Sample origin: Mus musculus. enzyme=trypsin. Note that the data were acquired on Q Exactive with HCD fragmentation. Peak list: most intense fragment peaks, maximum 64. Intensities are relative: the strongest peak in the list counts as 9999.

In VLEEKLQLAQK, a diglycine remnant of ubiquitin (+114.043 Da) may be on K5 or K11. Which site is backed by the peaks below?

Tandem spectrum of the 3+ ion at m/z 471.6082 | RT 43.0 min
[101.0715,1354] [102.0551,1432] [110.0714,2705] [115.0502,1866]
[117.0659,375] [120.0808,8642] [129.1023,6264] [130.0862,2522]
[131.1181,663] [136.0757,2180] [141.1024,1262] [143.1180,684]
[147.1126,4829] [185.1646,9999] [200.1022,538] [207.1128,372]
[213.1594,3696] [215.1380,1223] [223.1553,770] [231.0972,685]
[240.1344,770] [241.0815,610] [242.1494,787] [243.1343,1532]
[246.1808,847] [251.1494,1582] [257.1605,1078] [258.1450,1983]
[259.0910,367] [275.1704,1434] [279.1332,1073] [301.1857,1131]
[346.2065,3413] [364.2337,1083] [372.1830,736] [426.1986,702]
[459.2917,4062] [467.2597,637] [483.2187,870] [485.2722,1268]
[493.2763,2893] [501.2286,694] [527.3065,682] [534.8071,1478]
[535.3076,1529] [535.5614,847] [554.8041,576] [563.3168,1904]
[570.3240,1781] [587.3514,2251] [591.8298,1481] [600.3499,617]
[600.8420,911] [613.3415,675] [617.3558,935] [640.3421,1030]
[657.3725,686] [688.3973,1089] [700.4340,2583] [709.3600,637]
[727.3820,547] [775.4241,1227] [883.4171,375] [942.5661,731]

The site is K5, that is, VLEEK(+114.04)LQLAQK. For y1+ at 147.1126, y3+ at 346.2065 and y4+ at 459.2917, K5 gives a match and placement on K11 gives none.

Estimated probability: 99%
Peak identities:
101.0715,imm(Q)
102.0551,imm(E)
129.1023,y1-H2O+
130.0862,y1-NH3+
147.1126,y1+
185.1646,a2+
200.1022,internal AQ
213.1594,b2+
215.1380,internal LE-CO
231.0972,internal EE-CO
241.0815,internal EE-H2O
242.1494,internal LQ
243.1343,internal LE
257.1605,y2-H2O+
258.1450,y2-NH3+
259.0910,internal EE
275.1704,y2+
346.2065,y3+
459.2917,y4+
467.2597,internal EK(+114.04)L-H2O
483.2187,internal EEK(+114.04)-H2O
485.2722,internal EK(+114.04)L
501.2286,internal EEK(+114.04)
527.3065,y8-H2O++
570.3240,y5-NH3+
587.3514,y5+
591.8298,y9-H2O++
657.3725,y10++
700.4340,y6+
942.5661,y7+